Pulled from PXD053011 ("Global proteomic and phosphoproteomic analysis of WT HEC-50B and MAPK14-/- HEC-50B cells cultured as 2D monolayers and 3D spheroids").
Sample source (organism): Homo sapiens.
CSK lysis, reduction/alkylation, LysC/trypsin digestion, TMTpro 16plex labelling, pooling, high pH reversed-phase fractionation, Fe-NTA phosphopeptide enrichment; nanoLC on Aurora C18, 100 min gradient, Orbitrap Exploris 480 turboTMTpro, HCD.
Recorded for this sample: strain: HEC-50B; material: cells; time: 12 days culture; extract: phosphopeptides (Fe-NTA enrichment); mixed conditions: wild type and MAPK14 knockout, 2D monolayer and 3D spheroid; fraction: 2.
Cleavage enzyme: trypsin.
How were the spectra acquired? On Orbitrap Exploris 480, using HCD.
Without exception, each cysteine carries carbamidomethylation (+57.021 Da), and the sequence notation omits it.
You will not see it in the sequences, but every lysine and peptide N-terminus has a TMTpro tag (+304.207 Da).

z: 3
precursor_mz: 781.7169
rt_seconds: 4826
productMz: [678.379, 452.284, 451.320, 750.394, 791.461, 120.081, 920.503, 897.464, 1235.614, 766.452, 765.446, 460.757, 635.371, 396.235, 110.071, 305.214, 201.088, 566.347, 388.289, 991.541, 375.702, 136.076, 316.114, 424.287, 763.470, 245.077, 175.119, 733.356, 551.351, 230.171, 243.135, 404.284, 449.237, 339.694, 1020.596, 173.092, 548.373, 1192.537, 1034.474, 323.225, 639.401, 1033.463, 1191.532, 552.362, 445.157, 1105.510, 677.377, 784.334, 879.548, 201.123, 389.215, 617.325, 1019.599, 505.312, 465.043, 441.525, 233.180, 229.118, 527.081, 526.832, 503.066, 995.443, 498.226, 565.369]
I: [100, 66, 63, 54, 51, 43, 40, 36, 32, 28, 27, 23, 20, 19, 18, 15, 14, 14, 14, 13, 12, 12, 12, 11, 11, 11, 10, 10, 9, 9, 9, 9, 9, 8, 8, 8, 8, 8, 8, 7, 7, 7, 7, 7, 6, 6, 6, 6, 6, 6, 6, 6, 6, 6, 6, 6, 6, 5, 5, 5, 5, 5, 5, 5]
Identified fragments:
b3: 678.379
b1: 452.284
y1: 451.320
y4-H3PO4: 750.394
b4: 791.461
imm. F: 120.081
b5: 920.503
y5-H3PO4: 897.464
b8: 1235.614
y3-H3PO4: 635.371
intact tag: 305.214
internal EA: 201.088
y2: 566.347
b6: 991.541
y4-H3PO4(2+): 375.702
internal AED: 316.114
a1: 424.287
a4: 763.470
internal ED: 245.077
internal EL: 243.135
y5-H3PO4(2+): 449.237
internal EA-CO: 173.092
internal EAED: 445.157
internal DI-CO: 201.123
internal DI: 229.118
y5: 995.443
y5(2+): 498.226
Ranked matches:
1. FPELEAEDIFDS(ph)DK: 0.99
Molecular formula: C90[13C]14H158N17[15N]4O37P; Calculated mass: 2342.1216 Da; Mass error: +3.1 ppm; Explained intensity: 66%; Protein: Calmin (CLMN, Q96JQ2); Protein positions: 290-303; Species: Homo sapiens; Residues whose order the peaks leave open: P2-E3, E7-D8, F10-S12